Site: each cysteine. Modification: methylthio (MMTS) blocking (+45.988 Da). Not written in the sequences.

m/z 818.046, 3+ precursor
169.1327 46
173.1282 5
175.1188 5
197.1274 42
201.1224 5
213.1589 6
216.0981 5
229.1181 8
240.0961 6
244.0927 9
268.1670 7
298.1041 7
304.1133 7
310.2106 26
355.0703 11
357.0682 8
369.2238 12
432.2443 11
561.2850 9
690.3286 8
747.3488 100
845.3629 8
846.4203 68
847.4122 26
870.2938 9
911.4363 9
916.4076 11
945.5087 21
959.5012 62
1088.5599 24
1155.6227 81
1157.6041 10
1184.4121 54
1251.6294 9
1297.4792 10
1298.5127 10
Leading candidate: VGSSSSESCAQDLPVLVGEEGEVK
Probability: 90%
Modified residues: only the fixed ones | Intensity explained: 74% | Bonds covered: 9 of 23 | Precursor neutral mass: 2451.116 Da
Peak annotations: y4 (432.2443), y5 (561.2850), y6 (690.3286), y7 (747.3488), y8 (846.4203), y9 (959.5012), y11 (1155.6227), b9 (870.2938), b12 (1184.4121), internal PV-CO (169.1327), internal PV (197.1274), internal DL-CO (201.1224), internal VL (213.1589), internal QD-CO (216.0981), internal DL (229.1181), internal QD (244.0927), internal SSE (304.1133), internal LPV (310.2106)

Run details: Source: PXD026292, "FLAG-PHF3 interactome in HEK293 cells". The sample was obtained from Homo sapiens. Recorded for this sample: strain: HEK293T; material: cells (anti-FLAG immunoprecipitate); time: 48 h after transfection; extract: glycine eluate, trypsin digest. Cleavage enzyme: trypsin. For these measurements the instrument was Q Exactive and fragmentation was done by HCD.